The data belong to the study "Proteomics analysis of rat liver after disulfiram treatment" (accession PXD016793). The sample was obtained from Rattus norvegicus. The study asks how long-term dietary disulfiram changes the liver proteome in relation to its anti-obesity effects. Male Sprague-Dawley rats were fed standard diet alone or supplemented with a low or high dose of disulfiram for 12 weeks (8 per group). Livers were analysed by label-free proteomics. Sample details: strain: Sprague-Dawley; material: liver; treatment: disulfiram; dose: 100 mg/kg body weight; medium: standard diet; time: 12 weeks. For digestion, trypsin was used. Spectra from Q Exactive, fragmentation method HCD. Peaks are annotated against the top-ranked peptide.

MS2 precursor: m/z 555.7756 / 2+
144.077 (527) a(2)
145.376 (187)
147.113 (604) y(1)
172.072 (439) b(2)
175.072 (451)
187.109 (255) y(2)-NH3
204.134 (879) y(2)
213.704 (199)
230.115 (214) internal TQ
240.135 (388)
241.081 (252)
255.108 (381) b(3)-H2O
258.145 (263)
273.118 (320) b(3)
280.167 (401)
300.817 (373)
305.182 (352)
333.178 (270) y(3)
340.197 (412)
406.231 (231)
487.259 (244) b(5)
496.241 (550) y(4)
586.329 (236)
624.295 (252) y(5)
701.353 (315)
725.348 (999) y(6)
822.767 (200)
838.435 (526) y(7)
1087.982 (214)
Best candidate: (+57.02)-GGTLTQYEGK - favoured
Observed mass: 1109.537 Da